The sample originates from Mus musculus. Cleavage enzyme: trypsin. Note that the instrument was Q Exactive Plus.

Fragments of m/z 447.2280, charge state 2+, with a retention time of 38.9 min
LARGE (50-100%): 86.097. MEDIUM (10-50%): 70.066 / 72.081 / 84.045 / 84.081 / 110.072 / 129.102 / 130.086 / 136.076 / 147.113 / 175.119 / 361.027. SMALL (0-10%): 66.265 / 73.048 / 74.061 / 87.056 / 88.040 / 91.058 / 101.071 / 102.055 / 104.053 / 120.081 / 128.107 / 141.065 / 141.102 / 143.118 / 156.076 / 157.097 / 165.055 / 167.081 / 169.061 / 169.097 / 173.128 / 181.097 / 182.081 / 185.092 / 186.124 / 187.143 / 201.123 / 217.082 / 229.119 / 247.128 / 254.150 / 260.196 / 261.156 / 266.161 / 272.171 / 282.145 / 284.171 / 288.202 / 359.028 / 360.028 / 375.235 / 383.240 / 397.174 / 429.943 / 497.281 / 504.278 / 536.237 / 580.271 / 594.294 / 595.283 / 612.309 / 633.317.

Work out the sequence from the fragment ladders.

The 2+ precursor at m/z 447.2280 corresponds to a neutral mass of 892.441 Da.

y series | from C-terminus | start H2O + H+ (19.018):
y1 147.113: +128.095 = K
y2 284.171: +137.058 = H
y3 383.240: +99.069 = V
y4 497.281: +114.041 = N
y5 612.309: +115.028 = D
Gap from the last y ion to MH+: 281.14 = a gap, not read here

b ladder, read from the N-terminal end, beginning with a proton (1.007):
b? 169.061: +168.054 = a gap, not read here
b? 282.145: +113.084 = L/I
b? 397.174: +115.029 = D

Together the steps give [168.054 Da]LDNVHK, with each open stretch written as its mass. I and L are not distinguished.

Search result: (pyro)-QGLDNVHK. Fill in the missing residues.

(pyro)-QG accounts for the 168.054 gap (calc. 168.053).
Peptide mass: 892.440 Da (calculated).

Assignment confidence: very strong
Fragment annotation:
immonium V: 72.081
a1+: 84.045
immonium K-NH3: 84.081
immonium L/I: 86.097
immonium N: 87.056
immonium D: 88.040
immonium Q: 101.071
immonium H: 110.072
y1-H2O+: 129.102
y1-NH3+: 130.086
a2+: 141.065
y1+: 147.113
b2+: 169.061
int LD-CO: 201.123
int LD: 229.119
a3+: 254.150
y2-H2O+: 266.161
b3+: 282.145
y2+: 284.171
y3+: 383.240
b4+: 397.174
y4+: 497.281
y5-H2O+: 594.294
y5-NH3+: 595.283
y5+: 612.309